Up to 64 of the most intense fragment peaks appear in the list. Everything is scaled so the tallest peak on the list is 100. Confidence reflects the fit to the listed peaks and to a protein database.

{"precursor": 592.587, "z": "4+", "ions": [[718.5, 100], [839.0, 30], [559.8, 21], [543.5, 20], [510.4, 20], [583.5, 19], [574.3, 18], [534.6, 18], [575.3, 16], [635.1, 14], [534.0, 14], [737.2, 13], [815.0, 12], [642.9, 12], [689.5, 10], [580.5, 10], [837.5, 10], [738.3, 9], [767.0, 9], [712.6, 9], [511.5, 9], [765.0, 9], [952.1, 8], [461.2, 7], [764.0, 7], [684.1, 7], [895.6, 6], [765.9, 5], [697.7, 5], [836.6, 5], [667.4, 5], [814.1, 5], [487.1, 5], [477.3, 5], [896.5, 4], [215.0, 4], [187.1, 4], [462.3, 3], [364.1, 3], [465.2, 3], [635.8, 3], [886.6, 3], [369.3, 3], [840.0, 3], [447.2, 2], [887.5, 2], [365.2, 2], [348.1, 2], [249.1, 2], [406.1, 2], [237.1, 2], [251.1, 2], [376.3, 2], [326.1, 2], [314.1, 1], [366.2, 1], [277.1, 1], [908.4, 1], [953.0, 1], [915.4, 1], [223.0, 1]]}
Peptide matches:
1. TLSYLLPAIVHINHQPFLER(+6) | 0.85
Calculated monoisotopic mass: 2366.3206 Da; Explained intensity: 42%; Cleavages seen: 6 of 19; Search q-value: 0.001; Observed mass: 2366.319 Da; Stretches of unproven order: T1-L2, S3-Y4, P7-H11, I12-Q15, P16-R20
Labelled peaks: y5 at 667.4; y9^2 at 580.5; y14^2 at 839.0; y14^3 at 559.8; y15^2 at 895.6; y16^2 at 952.1; y16^3 at 635.1; b2 at 215.0; b4 at 465.2; y15-18^2 at 886.6; b4-18 at 447.2; a2 at 187.1; y11-18^2 or y17^3 at 689.5; b13^2 or y18^3 at 718.5

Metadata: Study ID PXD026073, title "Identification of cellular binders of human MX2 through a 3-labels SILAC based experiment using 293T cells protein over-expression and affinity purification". Organism of origin: Homo sapiens. The sample: strain: 293T; material: cell lysate; extract: streptavidin affinity purification. Proteins were cut into peptides with trypsin. Which instrument? LTQ Orbitrap Velos. Low-resolution MS/MS; allow 0.5 m/z on fragment masses.